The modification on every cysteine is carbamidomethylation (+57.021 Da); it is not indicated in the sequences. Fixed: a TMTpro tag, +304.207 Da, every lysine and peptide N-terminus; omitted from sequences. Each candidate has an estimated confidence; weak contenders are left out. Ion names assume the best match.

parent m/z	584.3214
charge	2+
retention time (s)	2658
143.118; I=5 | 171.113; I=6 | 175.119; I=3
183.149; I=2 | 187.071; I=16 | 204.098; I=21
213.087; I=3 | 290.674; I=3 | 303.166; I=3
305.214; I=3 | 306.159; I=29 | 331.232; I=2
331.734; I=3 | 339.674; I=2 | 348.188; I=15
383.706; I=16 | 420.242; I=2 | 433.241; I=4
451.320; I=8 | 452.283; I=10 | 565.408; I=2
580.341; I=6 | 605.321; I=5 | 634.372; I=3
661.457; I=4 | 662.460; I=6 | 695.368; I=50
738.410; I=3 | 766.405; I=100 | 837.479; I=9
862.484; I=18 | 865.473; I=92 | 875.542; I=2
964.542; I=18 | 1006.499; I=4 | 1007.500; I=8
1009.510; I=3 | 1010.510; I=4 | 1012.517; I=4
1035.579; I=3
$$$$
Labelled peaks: [(204.10, "y2"), (303.17, "y3"), (452.28, "b1"), (580.34, "b2"), (695.37, "b3"), (766.41, "b4"), (865.47, "b5"), (964.54, "b6"), (1035.58, "b7"), (187.07, "y2-NH3"), (738.41, "a4"), (837.48, "a5"), (143.12, "int AV-CO"), (171.11, "int AV"), (305.21, "intact tag")]
Call: FQDAVVAN (99%)
PTMs: only the fixed ones; Formula: C46[13C]7H83N11[15N]2O16; Calculated mass: 1166.6256 Da; Precursor mass error: +2.2 ppm; Matched intensity: 68%; Bonds covered: 7 of 7; Protein's organism: Mus musculus; Order not shown by the fragments: none

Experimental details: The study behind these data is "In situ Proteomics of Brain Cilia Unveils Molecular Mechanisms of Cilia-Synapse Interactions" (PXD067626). The sample comes from Mus musculus. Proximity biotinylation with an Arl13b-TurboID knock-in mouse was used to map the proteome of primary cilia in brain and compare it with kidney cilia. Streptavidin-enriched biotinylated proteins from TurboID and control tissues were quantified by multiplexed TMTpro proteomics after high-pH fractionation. Recorded for this sample: extract: streptavidin-enriched biotinylated proteins; fraction: fraction 4. For digestion, trypsin was used. For these spectra the fragmentation method was HCD.